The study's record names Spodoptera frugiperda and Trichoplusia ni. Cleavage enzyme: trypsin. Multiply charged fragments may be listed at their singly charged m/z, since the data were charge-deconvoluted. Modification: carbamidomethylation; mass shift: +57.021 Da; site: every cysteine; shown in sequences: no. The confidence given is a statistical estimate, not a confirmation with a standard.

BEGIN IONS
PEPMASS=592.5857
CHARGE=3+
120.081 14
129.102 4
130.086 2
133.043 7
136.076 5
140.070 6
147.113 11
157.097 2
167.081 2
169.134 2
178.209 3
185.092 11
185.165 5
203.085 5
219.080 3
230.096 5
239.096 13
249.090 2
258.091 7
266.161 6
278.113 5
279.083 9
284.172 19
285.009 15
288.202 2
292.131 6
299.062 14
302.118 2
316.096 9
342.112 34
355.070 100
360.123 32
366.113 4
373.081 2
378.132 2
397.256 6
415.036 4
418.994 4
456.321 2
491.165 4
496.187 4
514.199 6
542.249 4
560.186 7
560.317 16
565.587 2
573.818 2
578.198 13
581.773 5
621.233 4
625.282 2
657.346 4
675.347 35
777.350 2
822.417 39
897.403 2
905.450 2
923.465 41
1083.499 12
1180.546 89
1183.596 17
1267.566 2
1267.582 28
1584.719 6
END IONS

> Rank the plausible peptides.
ETM[Oxidation]MSPCTFDYLHK
Estimated probability: 99%

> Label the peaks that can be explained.
120.081: Imm-F
129.102: y1-H2O
130.086: y1-NH3
133.043: Imm-C(cam)
136.076: Imm-Y
147.113: y1
157.097: int(SP-CO)
167.081: int(SP-H2O)
185.092: int(SP)
219.080: int(MS)
230.096: int(PC-CO)
249.090: int(TM[Oxidation])
258.091: int(PC)
266.161: y2-H2O
279.083: int(M[Oxidation]M)
284.172: y2
360.123: b3-H2O
366.113: int(M[Oxidation]MS)
378.132: b3
397.256: y3
491.165: b4-H2O
542.249: y8^2+
560.317: y4
578.198: b5-H2O
581.773: y9-H2O^2+
621.233: int(PCTFD)
625.282: y10-H2O^2+
675.347: y5
822.417: y6
905.450: y7-H2O
923.465: y7
1083.499: y8
1180.546: y9
1267.582: y10

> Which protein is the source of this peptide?
Elongation factor G, mitochondrial (LOC118273526, A0A9R0ENB6, Spodoptera frugiperda), residues 522 to 535; the same sequence is also encoded elsewhere (other genes: 2).

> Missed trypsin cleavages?
Zero.